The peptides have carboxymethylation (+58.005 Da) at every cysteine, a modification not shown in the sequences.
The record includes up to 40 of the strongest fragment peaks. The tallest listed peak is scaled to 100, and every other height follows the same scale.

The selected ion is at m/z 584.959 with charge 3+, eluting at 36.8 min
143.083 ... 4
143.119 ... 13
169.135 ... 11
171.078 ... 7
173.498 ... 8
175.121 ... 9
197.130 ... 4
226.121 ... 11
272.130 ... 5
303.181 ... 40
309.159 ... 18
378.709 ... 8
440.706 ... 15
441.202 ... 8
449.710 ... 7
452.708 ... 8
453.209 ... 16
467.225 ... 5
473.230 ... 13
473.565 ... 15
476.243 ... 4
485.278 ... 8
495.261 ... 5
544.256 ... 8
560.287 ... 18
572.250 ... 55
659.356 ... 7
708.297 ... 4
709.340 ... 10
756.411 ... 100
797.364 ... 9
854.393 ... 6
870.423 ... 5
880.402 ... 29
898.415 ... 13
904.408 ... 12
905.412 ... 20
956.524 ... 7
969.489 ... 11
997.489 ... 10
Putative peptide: DRDGQPQTVPVAADQR [0.99]
Formula: C71H117N25O27 | Share of listed intensity explained: 70% | Bonds covered: 8 of 15 | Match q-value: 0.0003 | Neutral mass: 1751.855 Da
Fragment matches: {"int AA": 143.083, "int VP-CO": 169.135, "y1": 175.121, "int VP": 197.130, "int QP": 226.121, "y5-NH3++": 272.130, "y2": 303.181, "y7++": 378.709, "b8-H2O++": 440.706, "b8-NH3++": 441.202, "b8++": 449.710, "a5": 544.256, "y5": 560.287, "b5": 572.250, "y6": 659.356, "y7": 756.411, "b7": 797.364, "a8": 870.423, "b8-H2O": 880.402, "b8": 898.415, "y9": 956.524, "a9": 969.489, "b9": 997.489}

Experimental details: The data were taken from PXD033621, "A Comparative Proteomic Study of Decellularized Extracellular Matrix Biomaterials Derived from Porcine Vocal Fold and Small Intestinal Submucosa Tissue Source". Source organism: Sus scrofa. Recorded for this sample: material: small intestinal submucosa; treatment: decellularized (commercial). Proteins were subjected to digestion with trypsin. The data come from Orbitrap Fusion.